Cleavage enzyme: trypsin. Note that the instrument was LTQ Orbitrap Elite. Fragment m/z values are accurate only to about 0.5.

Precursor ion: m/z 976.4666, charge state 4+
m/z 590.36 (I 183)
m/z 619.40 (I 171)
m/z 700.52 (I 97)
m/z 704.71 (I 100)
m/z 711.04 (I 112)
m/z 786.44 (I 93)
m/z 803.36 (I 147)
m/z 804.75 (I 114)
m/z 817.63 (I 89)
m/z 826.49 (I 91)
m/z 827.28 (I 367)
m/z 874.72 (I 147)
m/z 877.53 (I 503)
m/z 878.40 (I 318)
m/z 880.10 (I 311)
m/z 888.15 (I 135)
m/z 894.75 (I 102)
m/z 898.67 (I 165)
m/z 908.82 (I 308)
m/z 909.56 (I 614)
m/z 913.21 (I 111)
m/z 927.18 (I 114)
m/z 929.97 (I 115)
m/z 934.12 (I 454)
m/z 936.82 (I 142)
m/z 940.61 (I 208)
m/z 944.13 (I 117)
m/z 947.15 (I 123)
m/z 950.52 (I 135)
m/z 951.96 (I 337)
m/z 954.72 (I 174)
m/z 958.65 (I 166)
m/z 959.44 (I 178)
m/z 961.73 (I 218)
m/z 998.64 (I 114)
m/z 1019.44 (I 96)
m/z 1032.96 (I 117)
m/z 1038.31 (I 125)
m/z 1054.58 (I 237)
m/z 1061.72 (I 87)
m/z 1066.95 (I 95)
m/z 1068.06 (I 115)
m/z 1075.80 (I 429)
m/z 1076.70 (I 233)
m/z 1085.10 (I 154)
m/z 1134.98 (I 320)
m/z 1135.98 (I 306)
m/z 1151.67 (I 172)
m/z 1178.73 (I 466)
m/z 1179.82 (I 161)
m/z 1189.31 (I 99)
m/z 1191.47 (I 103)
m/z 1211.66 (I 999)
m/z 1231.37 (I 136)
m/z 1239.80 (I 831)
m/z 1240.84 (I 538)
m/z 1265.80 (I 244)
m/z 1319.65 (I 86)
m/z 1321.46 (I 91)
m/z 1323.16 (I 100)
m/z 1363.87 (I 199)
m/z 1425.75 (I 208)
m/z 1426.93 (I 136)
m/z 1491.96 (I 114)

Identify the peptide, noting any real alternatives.
[+42.0106]-SAAPGLLRQELSC[+57.0215]PLC[+57.0215]LQLFDAPVTAEC[+57.0215]GHSFC[+57.0215]R (very strong)

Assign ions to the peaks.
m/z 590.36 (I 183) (unassigned)
m/z 619.40 (I 171) (unassigned)
m/z 700.52 (I 97) (unassigned)
m/z 704.71 (I 100) (unassigned)
m/z 711.04 (I 112) (y12^2)
m/z 786.44 (I 93) (unassigned)
m/z 803.36 (I 147) (unassigned)
m/z 804.75 (I 114) (unassigned)
m/z 817.63 (I 89) (unassigned)
m/z 826.49 (I 91) (unassigned)
m/z 827.28 (I 367) (unassigned)
m/z 874.72 (I 147) (unassigned)
m/z 877.53 (I 503) (y15^2)
m/z 878.40 (I 318) (unassigned)
m/z 880.10 (I 311) (y22^3)
m/z 888.15 (I 135) (unassigned)
m/z 894.75 (I 102) (unassigned)
m/z 898.67 (I 165) (b16^2)
m/z 908.82 (I 308) (unassigned)
m/z 909.56 (I 614) (y23^3)
m/z 913.21 (I 111) (unassigned)
m/z 927.18 (I 114) (unassigned)
m/z 929.97 (I 115) (unassigned)
m/z 934.12 (I 454) (y16^2)
m/z 936.82 (I 142) (unassigned)
m/z 940.61 (I 208) (unassigned)
m/z 944.13 (I 117) (unassigned)
m/z 947.15 (I 123) (unassigned)
m/z 950.52 (I 135) (unassigned)
m/z 951.96 (I 337) (unassigned)
m/z 954.72 (I 174) (unassigned)
m/z 958.65 (I 166) (unassigned)
m/z 959.44 (I 178) (unassigned)
m/z 961.73 (I 218) (unassigned)
m/z 998.64 (I 114) (unassigned)
m/z 1019.44 (I 96) (b18^2)
m/z 1032.96 (I 117) (unassigned)
m/z 1038.31 (I 125) (unassigned)
m/z 1054.58 (I 237) (y18^2)
m/z 1061.72 (I 87) (unassigned)
m/z 1066.95 (I 95) (unassigned)
m/z 1068.06 (I 115) (unassigned)
m/z 1075.80 (I 429) (b19^2)
m/z 1076.70 (I 233) (unassigned)
m/z 1085.10 (I 154) (unassigned)
m/z 1134.98 (I 320) (y19^2)
m/z 1135.98 (I 306) (unassigned)
m/z 1151.67 (I 172) (unassigned)
m/z 1178.73 (I 466) (b11)
m/z 1179.82 (I 161) (b11 iso1)
m/z 1189.31 (I 99) (unassigned)
m/z 1191.47 (I 103) (y20^2)
m/z 1211.66 (I 999) (y31^3)
m/z 1231.37 (I 136) (unassigned)
m/z 1239.80 (I 831) (y21^2)
m/z 1240.84 (I 538) (unassigned)
m/z 1265.80 (I 244) (b12)
m/z 1319.65 (I 86) (y22^2)
m/z 1321.46 (I 91) (unassigned)
m/z 1323.16 (I 100) (unassigned)
m/z 1363.87 (I 199) (unassigned)
m/z 1425.75 (I 208) (b13)
m/z 1426.93 (I 136) (b13 iso1)
m/z 1491.96 (I 114) (unassigned)

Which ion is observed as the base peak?
m/z 1211.66 is y31^3: the last 31 residues (PGLLRQELSCPLCLQLFDAPVTAECGHSFCR), charge 3+.

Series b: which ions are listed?
b11, b12, b13, b16, b18 and b19.

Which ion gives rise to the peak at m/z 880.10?
What appears at m/z 880.10 is y22^3, namely the last 22 residues (CPLCLQLFDAPVTAECGHSFCR), charge 3+.

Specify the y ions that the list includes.
y12, y15, y16, y18, y19, y20, y21, y22, y23 and y31.